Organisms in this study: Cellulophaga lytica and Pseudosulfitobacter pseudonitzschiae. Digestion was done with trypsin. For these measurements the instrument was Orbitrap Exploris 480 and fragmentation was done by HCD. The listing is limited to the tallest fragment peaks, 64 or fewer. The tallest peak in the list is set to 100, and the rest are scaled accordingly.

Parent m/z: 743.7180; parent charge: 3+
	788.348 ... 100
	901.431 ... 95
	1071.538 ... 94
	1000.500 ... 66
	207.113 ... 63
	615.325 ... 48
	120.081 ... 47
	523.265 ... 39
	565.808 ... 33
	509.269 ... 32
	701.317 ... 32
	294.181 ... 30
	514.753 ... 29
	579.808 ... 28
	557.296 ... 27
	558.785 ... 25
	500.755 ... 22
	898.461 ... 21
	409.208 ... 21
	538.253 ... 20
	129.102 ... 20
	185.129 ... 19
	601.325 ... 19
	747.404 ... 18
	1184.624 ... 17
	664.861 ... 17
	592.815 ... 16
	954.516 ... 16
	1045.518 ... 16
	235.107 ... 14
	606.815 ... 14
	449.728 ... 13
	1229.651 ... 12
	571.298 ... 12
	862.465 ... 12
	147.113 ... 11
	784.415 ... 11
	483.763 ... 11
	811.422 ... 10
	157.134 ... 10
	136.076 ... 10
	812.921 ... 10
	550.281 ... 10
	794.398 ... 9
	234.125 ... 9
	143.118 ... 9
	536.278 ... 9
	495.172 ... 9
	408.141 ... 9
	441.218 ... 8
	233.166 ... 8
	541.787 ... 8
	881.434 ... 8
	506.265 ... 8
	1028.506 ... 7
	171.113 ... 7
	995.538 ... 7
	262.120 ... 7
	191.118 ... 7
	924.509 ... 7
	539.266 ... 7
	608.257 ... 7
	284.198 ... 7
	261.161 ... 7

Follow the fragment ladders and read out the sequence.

At charge 3+, a precursor m/z of 743.7180 gives a neutral mass of 2228.132 Da.

y fragments, read from the C-terminus, starting with one water and one proton (19.018):
y1 147.113: +128.095 = K
y2 294.181: +147.068 = F
y3 409.208: +115.027 = D
y4 538.253: +129.045 = E
y5 701.317: +163.064 = Y
y6 788.348: +87.031 = S
y7 901.431: +113.083 = L/I
y8 1000.500: +99.069 = V
y9 1071.538: +71.038 = A
y10 1184.624: +113.086 = L/I
Spacing between the final y ion and MH+: 1044.52 = unidentified residues

For the b series, read from the N-terminus and start from a proton (1.007):
b2 235.107: +234.100 = a mass that would fit A + Y, or F + S, or H + P
b ion 784.415: +549.308 = unidentified residues
b ion 898.461: +114.046 = N
b ion 1045.518: +147.057 = F
b ion 1229.651: +184.133 = a mass that would fit A + L/I

Partial sequence: [gap 234.100][gap 549.308]NFLAVLSYEDFK. L stands for leucine or isoleucine, which have the same mass.

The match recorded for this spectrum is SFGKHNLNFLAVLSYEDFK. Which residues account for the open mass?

SF weighs 234.100, for the gap of 234.100.
GKHNL weighs 549.302, for the gap of 549.308.
Its calculated mass is 2228.127 Da, and the precursor gives 2228.132.

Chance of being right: 0.99
Fragment assignments:
* 147.113 = y1
* 294.181 = y2
* 409.208 = y3
* 538.253 = y4
* 701.317 = y5
* 788.348 = y6
* 901.431 = y7
* 1000.500 = y8
* 500.755 = y8++
* 1071.538 = y9
* 536.278 = y9++
* 1184.624 = y10
* 592.815 = y10++
* 235.107 = b2
* 784.415 = b7
* 898.461 = b8
* 449.728 = b8++
* 1045.518 = b9
* 523.265 = b9++
* 579.808 = b10++
* 1229.651 = b11
* 615.325 = b11++
* 664.861 = b12++
* 129.102 = y1-H2O
* 539.266 = b5-H2O
* 881.434 = b8-NH3
* 441.218 = b8-NH3++
* 1028.506 = b9-NH3
* 514.753 = b9-NH3++
* 571.298 = b10-NH3++
* 606.815 = b11-NH3++
* 207.113 = a2
* 143.118 = int. AV-CO
* 157.134 = int. LA-CO
* 171.113 = int. AV
* 185.129 = int. LA
* 233.166 = int. FL-CO
* 234.125 = int. NF-CO
* 261.161 = int. FL
* 262.120 = int. NF
* 284.198 = int. LAV
* 408.141 = int. YED
* 495.172 = int. SYED
* 120.081 = imm. F
* 136.076 = imm. Y